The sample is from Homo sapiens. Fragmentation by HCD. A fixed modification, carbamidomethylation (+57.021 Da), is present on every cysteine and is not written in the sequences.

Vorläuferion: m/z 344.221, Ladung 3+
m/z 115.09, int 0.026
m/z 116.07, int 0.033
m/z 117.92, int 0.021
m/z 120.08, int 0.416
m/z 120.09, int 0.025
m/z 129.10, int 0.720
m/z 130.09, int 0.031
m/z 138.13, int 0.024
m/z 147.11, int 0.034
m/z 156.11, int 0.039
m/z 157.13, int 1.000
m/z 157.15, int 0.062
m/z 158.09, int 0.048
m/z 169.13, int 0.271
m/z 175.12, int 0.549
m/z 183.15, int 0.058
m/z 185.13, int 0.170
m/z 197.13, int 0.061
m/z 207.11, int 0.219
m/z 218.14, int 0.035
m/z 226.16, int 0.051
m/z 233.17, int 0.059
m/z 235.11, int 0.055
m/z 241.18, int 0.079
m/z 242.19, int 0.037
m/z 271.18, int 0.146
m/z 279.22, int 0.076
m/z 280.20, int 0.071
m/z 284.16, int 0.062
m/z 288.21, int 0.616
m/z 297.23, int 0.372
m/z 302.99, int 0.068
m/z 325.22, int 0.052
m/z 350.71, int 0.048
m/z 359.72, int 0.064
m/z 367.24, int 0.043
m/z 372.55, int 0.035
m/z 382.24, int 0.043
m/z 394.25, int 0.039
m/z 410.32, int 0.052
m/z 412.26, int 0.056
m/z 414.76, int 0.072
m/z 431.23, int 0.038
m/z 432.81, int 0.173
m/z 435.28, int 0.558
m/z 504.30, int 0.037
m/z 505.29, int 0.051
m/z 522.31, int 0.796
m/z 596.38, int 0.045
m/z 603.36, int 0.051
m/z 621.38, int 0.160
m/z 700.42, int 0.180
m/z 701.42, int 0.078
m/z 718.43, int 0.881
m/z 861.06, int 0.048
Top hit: AIKPVSFIR (confidence 99%)
Mods: none
Calculated monoisotopic mass: 1029.6335 Da
Explained intensity: 71%
Bond coverage: 7 of 8
Taxon: Homo sapiens
Precursor neutral mass: 1029.641 Da
Stretches of unproven order: A1-I2
Peaks accounted for: a2+ at 157.13; y6+ at 718.43; y4+ at 522.31; y2+ at 288.21; y3+ at 435.28; y1+ at 175.12; F immonium at 120.08; int(SF-CO) at 207.11; y6-H2O+ at 700.42; b2+ at 185.13; y5+ at 621.38; y2-NH3+ at 271.18; y7-H2O++ at 414.76; y6++ at 359.72; int(PVS) at 284.16; b4-NH3++ at 197.13; int(KPVS) at 412.26; int(SF) at 235.11; int(KPV) at 325.22; y4-NH3+ at 505.29; y5-H2O+ at 603.36; int(KP) at 226.16; y6-H2O++ at 350.71; y1-NH3+ at 158.09; b6+ at 596.38; int(IK) at 242.19; y4-H2O+ at 504.30; y3++ at 218.14